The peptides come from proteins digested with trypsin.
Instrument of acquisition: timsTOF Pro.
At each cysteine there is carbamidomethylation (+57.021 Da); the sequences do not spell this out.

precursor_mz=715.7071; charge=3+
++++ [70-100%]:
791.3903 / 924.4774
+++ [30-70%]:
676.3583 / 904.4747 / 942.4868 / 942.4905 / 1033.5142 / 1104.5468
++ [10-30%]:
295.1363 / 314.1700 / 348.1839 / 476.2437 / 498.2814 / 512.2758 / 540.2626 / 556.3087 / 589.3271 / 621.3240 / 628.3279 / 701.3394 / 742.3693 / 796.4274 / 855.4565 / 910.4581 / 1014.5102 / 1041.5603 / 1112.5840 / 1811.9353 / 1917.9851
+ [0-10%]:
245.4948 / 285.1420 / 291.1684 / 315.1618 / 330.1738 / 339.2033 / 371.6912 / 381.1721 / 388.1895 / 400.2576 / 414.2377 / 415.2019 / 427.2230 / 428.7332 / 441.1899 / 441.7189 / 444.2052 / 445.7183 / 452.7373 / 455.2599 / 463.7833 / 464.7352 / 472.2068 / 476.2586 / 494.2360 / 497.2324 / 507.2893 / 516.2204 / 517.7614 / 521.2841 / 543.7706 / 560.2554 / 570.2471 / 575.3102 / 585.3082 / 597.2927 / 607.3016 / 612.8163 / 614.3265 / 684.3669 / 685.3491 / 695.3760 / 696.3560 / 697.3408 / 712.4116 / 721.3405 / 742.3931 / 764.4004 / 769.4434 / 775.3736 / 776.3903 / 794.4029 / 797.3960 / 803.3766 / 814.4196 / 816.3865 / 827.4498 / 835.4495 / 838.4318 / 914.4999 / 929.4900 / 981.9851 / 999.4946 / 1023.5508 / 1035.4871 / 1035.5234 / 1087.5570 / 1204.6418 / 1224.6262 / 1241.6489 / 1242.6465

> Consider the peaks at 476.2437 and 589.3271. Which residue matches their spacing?
That is a gap of 113.0834, so it matches leucine or isoleucine (L/I) (residue mass 113.0841).

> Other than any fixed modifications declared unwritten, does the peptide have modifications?
No, there is none to report.

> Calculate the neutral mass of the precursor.
2144.099 Da, i.e. (m/z − 1.00728) × 3.

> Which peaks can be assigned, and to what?
291.1684 y3; 314.1700 internal AEL; 330.1738 y4-H2O; 348.1839 y4; 371.6912 b7 2+; 444.2052 internal KEEG; 452.7373 y9 2+; 476.2437 y5; 512.2758 b10-H2O 2+; 521.2841 b10 2+; 543.7706 y11-H2O 2+; 556.3087 b5; 589.3271 y6; 612.8163 b12-NH3 2+; 621.3240 b12 2+; 676.3583 y7; 685.3491 b6; 742.3693 b7; 791.3903 y8; 835.4495 b16 2+; 838.4318 b8-NH3; 855.4565 b8; 904.4747 y9; 914.4999 a9; 924.4774 b9-H2O; 942.4905 b9; 1023.5508 b10-H2O; 1033.5142 y10; 1041.5603 b10; 1104.5468 y11; 1112.5840 b11; 1224.6262 b12-NH3; 1241.6489 b12; 1242.6465 b12 isotope; 1917.9851 y19

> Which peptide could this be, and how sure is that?
1. NIAKEEGISVAELDSIQGSGK (99%)